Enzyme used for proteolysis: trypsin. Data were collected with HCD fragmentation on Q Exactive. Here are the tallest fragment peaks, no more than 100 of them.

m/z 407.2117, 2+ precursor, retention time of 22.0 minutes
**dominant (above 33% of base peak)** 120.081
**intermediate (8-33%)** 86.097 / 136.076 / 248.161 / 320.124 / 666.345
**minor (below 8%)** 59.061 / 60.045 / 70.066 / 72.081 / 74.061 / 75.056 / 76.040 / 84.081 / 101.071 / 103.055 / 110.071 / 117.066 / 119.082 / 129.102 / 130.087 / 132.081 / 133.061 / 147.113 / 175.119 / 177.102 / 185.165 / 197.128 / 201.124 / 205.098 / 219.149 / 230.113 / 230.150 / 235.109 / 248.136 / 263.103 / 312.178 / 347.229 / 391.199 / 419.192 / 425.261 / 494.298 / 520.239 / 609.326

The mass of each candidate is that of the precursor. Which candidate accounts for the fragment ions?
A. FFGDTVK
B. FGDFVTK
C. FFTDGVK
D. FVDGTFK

(B)
A count of matched b and y ions gives 3 for A, 8 for B, 2 for C and 4 for D.

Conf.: 99%
Peak labels:
120.081 immonium F
248.161 y2
666.345 y6
320.124 b3
72.081 immonium V
129.102 y1-H2O
84.081 immonium K-NH3
177.102 a2
147.113 y1
494.298 y4
205.098 b2
130.087 y1-NH3
609.326 y5
347.229 y3
230.150 y2-H2O
201.124 internal VT
419.192 internal GDFV
263.103 internal DF
235.109 internal DF-CO
74.061 immonium T